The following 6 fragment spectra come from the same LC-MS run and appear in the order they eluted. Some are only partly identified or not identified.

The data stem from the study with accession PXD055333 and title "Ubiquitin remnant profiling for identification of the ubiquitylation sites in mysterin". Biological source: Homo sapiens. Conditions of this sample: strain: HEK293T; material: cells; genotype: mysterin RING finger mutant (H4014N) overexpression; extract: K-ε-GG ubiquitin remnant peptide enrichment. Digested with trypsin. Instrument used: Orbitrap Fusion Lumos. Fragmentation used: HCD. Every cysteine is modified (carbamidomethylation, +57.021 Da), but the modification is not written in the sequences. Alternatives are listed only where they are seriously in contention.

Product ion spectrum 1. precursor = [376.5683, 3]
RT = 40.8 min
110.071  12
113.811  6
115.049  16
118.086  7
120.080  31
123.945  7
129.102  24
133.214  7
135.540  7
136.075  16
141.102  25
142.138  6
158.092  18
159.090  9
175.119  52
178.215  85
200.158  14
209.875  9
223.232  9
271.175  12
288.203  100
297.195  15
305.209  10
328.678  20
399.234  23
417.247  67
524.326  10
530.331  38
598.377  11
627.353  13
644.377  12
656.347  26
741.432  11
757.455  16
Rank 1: KK[GG]INLELR
Probability correct: 0.85
Other contenders: K[GG]KINLELR 0.10
Modified residues: a diglycine remnant of ubiquitin on K2; Chemical formula: C49H90N16O14; Source protein: Acidic leucine-rich nuclear phosphoprotein 32 family member E (ANP32E, Q9BTT0)
Assigned peaks, taking the likeliest candidate: 158.092 = y1-17, 175.119 = y1, 271.175 = y2-17, 288.203 = y2, 399.234 = y3-18, 417.247 = y3, 530.331 = y4, 598.377 = b4, 627.353 = y5-17, 644.377 = y5, 757.455 = y6

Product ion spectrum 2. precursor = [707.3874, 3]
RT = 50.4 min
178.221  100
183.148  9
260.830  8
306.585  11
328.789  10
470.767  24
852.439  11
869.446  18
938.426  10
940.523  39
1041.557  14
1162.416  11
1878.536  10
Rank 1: LK[GG]EQGQAPITPQQGQALAK
Probability correct: 0.60
Assigned peaks: 470.767 = y9(2+), 869.446 = b7, 940.523 = y9, 1041.557 = y10

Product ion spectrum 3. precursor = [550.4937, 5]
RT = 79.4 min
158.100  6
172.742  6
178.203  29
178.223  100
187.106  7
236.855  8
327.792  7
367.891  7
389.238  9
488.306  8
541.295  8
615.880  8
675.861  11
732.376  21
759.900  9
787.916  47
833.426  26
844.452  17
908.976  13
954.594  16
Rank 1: ISFHLK[GG]HPQFPAGLEVTDEVLEK
Probability correct: 0.90
Modified residues: a diglycine remnant of ubiquitin on K6; Chemical formula: C126H194N32O37; Source protein: Huntingtin-interacting protein 1-related protein (HIP1R, O75146)
Assigned peaks: 389.238 = y3, 488.306 = y4, 732.376 = y6, 787.916 = b13(2+), 833.426 = y7, 844.452 = b14(2+), 908.976 = b15(2+)

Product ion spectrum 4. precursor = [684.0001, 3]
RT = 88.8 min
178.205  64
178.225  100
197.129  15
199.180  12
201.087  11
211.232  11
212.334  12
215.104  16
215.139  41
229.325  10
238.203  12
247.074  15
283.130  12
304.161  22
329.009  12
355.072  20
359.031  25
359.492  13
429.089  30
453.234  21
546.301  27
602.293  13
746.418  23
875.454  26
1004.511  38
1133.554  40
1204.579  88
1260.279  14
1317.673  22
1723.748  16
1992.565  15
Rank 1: ELLDMMIAEEESLK[GG]ER
Probability correct: 0.99
Modified residues: a diglycine remnant of ubiquitin on K14; Chemical formula: C85H144N22O32S2; Source protein: Protein regulator of cytokinesis 1 (PRC1, O43663)
Assigned peaks: 201.087 = int AE, 215.139 = a2, 247.074 = int DM, 304.161 = y2, 453.234 = b4-18, 546.301 = y3, 602.293 = b5, 746.418 = y5, 875.454 = y6, 1004.511 = y7, 1133.554 = y8, 1204.579 = y9, 1317.673 = y10

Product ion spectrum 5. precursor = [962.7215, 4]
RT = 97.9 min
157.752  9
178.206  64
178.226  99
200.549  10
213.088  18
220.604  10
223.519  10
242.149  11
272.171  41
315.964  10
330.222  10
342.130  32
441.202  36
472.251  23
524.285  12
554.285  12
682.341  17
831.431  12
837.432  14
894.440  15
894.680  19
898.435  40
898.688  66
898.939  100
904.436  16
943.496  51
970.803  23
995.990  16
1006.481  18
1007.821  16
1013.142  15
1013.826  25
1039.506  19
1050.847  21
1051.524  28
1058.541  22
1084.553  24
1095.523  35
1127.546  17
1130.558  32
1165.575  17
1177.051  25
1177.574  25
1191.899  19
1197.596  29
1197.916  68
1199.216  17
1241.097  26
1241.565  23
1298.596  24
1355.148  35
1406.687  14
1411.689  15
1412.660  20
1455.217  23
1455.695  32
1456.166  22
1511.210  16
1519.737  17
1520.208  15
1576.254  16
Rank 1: SGIPDEVLQSILDQYSNKSESQK[GG]EDPFNIAEPR
Probability correct: 0.50
Other contenders: SGIPDEVLQSILDQYSNK[GG]SESQKEDPFNIAEPR 0.40
Source protein: Zinc finger protein 281 (ZNF281, Q9Y2X9)
Assigned peaks, taking the likeliest candidate: 272.171 = y2, 342.130 = int PDE, 472.251 = y4, 554.285 = int PDEVL, 682.341 = y6-17, 898.435 = y30(4+), 898.688 = y30(4+) isotope, 898.939 = y30(4+) 2nd isotope, 943.496 = y8, 1013.142 = y25(3+), 1050.847 = y26(3+), 1058.541 = y9, 1095.523 = y18(2+), 1177.051 = y19(2+), 1197.596 = y30(3+), 1241.097 = y20(2+), 1298.596 = y21(2+), 1355.148 = y22(2+), 1411.689 = y23(2+), 1412.660 = y11-17, 1455.217 = y24(2+)

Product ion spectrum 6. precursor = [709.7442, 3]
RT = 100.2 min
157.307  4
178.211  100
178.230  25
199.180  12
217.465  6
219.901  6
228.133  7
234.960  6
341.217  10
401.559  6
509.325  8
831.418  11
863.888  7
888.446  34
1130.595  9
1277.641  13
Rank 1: LLNILGLIFK[GG]GPAASTQEK
Probability correct: 0.90
Modified residues: a diglycine remnant of ubiquitin on K10; Chemical formula: C97H163N25O28; Source protein: Condensin complex subunit 1 (NCAPD2, Q15021)
Assigned peaks: 199.180 = a2, 341.217 = b3, 831.418 = y8, 888.446 = y9, 1277.641 = y11